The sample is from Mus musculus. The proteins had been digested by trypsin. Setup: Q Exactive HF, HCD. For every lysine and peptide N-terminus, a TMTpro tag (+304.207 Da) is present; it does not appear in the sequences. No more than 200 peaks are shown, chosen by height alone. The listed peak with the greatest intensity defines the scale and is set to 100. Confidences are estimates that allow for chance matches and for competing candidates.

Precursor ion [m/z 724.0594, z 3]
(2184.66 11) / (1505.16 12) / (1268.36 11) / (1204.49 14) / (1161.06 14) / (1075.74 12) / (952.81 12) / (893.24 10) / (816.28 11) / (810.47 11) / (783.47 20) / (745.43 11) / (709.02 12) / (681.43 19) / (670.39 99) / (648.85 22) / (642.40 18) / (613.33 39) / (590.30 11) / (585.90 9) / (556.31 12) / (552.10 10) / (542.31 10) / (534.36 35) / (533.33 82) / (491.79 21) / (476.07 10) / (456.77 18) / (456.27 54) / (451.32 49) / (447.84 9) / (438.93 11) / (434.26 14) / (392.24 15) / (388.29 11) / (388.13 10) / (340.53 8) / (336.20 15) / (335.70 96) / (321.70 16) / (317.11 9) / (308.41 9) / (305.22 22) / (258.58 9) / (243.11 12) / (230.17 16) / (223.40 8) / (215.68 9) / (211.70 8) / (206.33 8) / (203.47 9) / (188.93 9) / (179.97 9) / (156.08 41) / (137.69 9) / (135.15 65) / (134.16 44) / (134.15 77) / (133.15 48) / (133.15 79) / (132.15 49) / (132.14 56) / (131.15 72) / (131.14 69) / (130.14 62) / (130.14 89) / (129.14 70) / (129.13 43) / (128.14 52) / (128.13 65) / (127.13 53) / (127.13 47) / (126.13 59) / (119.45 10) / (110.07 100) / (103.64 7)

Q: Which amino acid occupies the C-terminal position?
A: Lysine (K).

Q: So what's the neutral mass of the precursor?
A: First m/z − 1.00728, then × 3: 2169.156 Da.

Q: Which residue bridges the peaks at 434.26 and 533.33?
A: gap=99.07; residue=valine (V); residue mass=99.07

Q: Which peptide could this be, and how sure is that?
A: EVHIQAENAEFM[+15.9949]K
Estimated confidence: almost certain, 99%

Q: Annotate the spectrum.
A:
  451.32 y1
  745.43 y3
  434.26 b1
  533.33 b2
  670.39 b3
  335.70 b3^2
  783.47 b4
  392.24 b4^2
  456.27 b5^2
  491.79 b6^2
  556.31 b7^2
  613.33 b8^2
  648.85 b9^2
  534.36 y2-CH4SO
  681.43 y3-CH4SO
  810.47 y4-CH4SO
  642.40 a3
  110.07 immonium H
  305.22 whole tag
  126.13 reporter
  127.13 reporter
  127.13 reporter
  128.13 reporter
  128.14 reporter
  129.13 reporter
  129.14 reporter
  130.14 reporter
  130.14 reporter
  131.14 reporter
  131.15 reporter
  132.14 reporter
  132.15 reporter
  133.15 reporter
  133.15 reporter
  134.15 reporter
  134.16 reporter
  135.15 reporter
  336.20 b3^2 iso1
  456.77 b5^2 iso1

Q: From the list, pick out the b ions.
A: b1, b2, b3, b4, b5, b6, b7, b8 and b9.

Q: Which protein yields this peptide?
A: Heme oxygenase 1 (Hmox1, P14901), residues 23 to 35.

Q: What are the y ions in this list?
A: y1 and y3.